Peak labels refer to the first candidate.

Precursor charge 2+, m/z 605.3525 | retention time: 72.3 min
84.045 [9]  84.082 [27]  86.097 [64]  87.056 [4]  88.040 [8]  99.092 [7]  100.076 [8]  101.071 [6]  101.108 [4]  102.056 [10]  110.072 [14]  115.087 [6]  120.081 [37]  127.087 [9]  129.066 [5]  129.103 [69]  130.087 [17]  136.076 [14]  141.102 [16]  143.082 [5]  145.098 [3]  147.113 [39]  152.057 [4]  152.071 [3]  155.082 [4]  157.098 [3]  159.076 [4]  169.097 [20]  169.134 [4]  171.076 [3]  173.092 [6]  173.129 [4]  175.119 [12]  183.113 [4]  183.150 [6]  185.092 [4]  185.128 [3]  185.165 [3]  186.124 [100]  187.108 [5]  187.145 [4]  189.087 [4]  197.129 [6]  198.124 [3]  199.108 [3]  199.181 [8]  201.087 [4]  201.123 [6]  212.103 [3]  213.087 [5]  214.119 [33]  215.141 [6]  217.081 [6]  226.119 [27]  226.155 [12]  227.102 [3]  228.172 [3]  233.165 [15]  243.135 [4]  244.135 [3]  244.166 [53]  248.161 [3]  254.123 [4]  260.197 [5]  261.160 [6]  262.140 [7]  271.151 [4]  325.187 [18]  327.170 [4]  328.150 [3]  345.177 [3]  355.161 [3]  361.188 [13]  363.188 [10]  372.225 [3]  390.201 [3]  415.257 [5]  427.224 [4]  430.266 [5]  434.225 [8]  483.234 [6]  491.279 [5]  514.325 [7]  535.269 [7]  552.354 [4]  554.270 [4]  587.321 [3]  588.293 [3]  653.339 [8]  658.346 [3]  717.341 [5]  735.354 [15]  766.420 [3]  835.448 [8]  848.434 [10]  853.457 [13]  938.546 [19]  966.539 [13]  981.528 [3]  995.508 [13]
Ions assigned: 84.082: imm K-17 | 86.097: imm L/I | 87.056: a1 | 88.040: imm D | 101.108: imm K | 129.103: y1-18 | 130.087: y1-17 | 147.113: y1 | 226.155: y2-18 | 244.166: y2 | 254.123: b2-17 | 271.151: b2 | 327.170: b6(2+) | 427.224: b8(2+) | 483.234: b4 | 554.270: b5 | 653.339: b6 | 766.420: b7 | 835.448: b8-18 | 853.457: b8 | 938.546: a9 | 966.539: b9
Top hit: NRPDAVLSLPK - 0.99
Cleavages seen: 8 of 10; From protein: Threonylcarbamoyladenosine tRNA methylthiotransferase (Y92H12BL.1, Q8MXQ7); Residues: 48-58; Precursor neutral mass: 1208.690 Da; Order not shown by the fragments: N1-R2, P3-D4
Another precursor seems to contribute: NVFIEATATDK/2 at m/z 604.81, with 214.119: b2 | 262.140: y2 | 361.188: b3 | 363.188: y3 | 434.225: y4 | 535.269: y5 | 735.354: y7 | 848.434: y8 | 995.508: y9

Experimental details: The study covers Caenorhabditis elegans and Homo sapiens. Proteins were proteolysed with trypsin. Spectra were recorded on Q Exactive HF using HCD fragmentation.